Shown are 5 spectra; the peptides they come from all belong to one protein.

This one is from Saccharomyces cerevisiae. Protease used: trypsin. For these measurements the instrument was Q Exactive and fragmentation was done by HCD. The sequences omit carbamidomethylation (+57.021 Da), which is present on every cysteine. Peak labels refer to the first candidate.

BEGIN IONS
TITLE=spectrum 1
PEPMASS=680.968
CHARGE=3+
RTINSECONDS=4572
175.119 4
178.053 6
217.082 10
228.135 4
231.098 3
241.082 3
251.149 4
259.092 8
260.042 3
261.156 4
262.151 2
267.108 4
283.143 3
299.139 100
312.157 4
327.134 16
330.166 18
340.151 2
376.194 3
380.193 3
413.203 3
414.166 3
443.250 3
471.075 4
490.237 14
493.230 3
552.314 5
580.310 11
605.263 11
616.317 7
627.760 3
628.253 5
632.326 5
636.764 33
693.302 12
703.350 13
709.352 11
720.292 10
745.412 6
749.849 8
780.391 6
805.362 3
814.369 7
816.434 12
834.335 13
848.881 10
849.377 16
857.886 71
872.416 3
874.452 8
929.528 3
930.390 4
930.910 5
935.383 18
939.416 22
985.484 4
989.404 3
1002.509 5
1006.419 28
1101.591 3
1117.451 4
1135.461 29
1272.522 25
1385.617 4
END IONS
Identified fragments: y1 175.119; y2 262.151; y3 376.194; y4 490.237; y5 605.263; y6 720.292; y7 834.335; y8 935.383; y9 1006.419; y10 1135.461; y11 1272.522; y11++ 636.764; y12 1385.617; y12++ 693.302; y13++ 749.849; y14++ 814.369; y15++ 857.886; y16++ 939.416; b2 327.134; b3 414.166; y10-H2O 1117.451; y11-H2O++ 627.760; y11-NH3++ 628.253; y14-H2O++ 805.362; y15-H2O++ 848.881; y15-NH3++ 849.377; y16-NH3++ 930.910; a2 299.139; SE internal 217.082; IH internal 251.149; HE internal 267.108; SEI-H2O internal 312.157; SEI internal 330.166; IHE internal 380.193; SEII internal 443.250; YSEI internal 493.230
Peptide matches: {"YYSEIIHEATNDDNNSR": "secure, 99%"}

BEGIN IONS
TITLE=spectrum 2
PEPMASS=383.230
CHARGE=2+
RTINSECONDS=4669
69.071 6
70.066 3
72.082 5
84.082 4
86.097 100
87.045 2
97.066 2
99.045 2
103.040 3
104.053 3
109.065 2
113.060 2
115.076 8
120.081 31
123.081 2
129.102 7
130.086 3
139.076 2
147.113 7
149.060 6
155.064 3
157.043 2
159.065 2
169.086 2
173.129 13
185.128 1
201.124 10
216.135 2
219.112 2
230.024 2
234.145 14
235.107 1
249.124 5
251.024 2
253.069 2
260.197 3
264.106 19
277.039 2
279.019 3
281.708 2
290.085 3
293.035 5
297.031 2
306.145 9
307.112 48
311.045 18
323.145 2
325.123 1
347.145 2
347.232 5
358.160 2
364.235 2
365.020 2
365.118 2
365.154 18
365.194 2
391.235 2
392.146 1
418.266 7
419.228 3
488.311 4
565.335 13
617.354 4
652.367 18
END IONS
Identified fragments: y1 147.113; y2 234.145; y3 347.232; y4 418.266; y5 565.335; y6 652.367; b2 201.124; b4 419.228; y1-H2O 129.102; y1-NH3 130.086; y2-H2O 216.135; a2 173.129; a4 391.235; AI internal 185.128; FA internal 219.112; SF internal 235.107; SFA internal 306.145; immonium K-NH3 84.082; immonium L/I 86.097; immonium F 120.081
Peptide matches: {"ISFAISK": "secure, 99%"}

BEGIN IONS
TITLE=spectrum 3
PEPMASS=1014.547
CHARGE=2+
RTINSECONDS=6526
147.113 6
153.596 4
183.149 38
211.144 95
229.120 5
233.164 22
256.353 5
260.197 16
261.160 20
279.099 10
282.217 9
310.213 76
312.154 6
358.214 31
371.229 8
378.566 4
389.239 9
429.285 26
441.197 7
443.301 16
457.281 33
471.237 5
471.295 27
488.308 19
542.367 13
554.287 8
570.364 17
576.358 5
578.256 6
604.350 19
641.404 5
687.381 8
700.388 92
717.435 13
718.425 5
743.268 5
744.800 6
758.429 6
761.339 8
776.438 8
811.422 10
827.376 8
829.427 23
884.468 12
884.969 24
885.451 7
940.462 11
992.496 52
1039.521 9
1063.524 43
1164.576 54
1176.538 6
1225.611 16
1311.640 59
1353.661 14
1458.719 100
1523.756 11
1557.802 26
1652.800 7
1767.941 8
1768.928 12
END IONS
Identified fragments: y1 147.113; y2 260.197; y3 389.239; y4 488.308; y6 700.388; y7 829.427; y8 992.496; y9 1063.524; y10 1164.576; y11 1311.640; y12 1458.719; y13 1557.802; y15 1767.941; y15++ 884.468; b2 261.160; b3 358.214; b4 471.295; b5 570.364; b6 717.435; y3-H2O 371.229; y7-H2O 811.422; a2 233.164; a4 443.301; a5 542.367; LP-CO internal 183.149; LP internal 211.144; VE internal 229.120; PLV internal 310.213; PDV internal 312.154; EPDV internal 441.197; PLVF internal 457.281; PDVEL internal 554.287; PLVFF internal 604.350; y15++ M+1 884.969
Peptide matches: {"FLPLVFFTAYEPDVELK": "secure, 99%"}

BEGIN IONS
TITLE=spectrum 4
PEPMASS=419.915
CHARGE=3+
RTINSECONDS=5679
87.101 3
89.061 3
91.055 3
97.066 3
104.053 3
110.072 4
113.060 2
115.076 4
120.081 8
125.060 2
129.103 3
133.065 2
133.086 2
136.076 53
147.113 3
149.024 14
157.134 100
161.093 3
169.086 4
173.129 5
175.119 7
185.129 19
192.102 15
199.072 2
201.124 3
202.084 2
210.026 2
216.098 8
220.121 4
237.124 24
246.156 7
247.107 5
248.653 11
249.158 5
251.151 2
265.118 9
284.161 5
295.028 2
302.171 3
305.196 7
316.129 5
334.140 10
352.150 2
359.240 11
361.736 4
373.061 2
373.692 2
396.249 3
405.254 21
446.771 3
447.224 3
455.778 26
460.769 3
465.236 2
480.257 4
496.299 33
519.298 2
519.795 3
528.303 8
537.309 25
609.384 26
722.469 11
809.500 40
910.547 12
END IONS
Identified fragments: y1 175.119; y2 246.156; y3 359.240; y4 496.299; y4++ 248.653; y5 609.384; y5++ 305.196; y6 722.469; y6++ 361.736; y7 809.500; y7++ 405.254; y8 910.547; y8++ 455.778; y9++ 537.309; b2 185.129; y7-H2O++ 396.249; y8-H2O++ 446.771; y9-H2O++ 528.303; a2 157.134; SL-CO internal 173.129; SL internal 201.124; YT-CO internal 237.124; YT-H2O internal 247.107; LH internal 251.151; YT internal 265.118; TSL-H2O internal 284.161; TSL internal 302.171; YTS-H2O internal 334.140; YTS internal 352.150; IYTS internal 465.236; immonium H 110.072; immonium Y 136.076
Peptide matches: {"AIYTSLLHLAR": "secure, 99%"}

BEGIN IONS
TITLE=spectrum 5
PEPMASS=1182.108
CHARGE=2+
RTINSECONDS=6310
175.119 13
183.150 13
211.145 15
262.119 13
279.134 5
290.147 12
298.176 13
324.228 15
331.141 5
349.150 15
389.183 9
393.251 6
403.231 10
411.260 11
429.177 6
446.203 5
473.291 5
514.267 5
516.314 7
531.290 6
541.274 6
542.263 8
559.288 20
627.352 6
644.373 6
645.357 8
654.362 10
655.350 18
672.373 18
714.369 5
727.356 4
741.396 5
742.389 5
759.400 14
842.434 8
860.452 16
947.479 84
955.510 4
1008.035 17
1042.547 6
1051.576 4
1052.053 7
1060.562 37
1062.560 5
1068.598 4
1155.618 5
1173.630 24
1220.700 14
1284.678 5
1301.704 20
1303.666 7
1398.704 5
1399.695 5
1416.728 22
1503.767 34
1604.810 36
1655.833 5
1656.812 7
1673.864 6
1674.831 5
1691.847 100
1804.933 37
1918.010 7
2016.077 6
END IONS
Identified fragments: y1 175.119; y2 290.147; y3 403.231; y4 516.314; y5 645.357; y9 1060.562; y10 1173.630; y11 1301.704; y15 1691.847; y16 1804.933; y17 1918.010; y18++ 1008.035; b2 262.119; b3 349.150; b4 446.203; b5 559.288; b6 672.373; b7 759.400; b8 860.452; b9 947.479; b12 1303.666; b13 1416.728; b14 1503.767; b15 1604.810; y5-H2O 627.352; y9-H2O 1042.547; y10-H2O 1155.618; y11-NH3 1284.678; y15-NH3 1674.831; b3-H2O 331.141; b4-NH3 429.177; b5-H2O 541.274; b5-NH3 542.263; b6-H2O 654.362; b6-NH3 655.350; b7-H2O 741.396; b8-H2O 842.434; b13-NH3 1399.695; a5 531.290; a6 644.373; PI-CO internal 183.150; PI internal 211.145; SPI internal 298.176; PII internal 324.228; SPII internal 411.260
Peptide matches: {"FNSPIISTSDQLISTNELLDR": "secure, 98%"}

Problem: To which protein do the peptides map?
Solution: Sister chromatid cohesion protein PDS5 (PDS5, Q04264).

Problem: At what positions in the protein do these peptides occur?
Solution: FNSPIISTSDQLISTNELLDR (11-31), YYSEIIHEATNDDNNSR (238-254), AIYTSLLHLAR (398-408), ISFAISK (515-521), FLPLVFFTAYEPDVELK (977-993).

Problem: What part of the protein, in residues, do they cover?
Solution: Coverage 6% (73/1277 residues).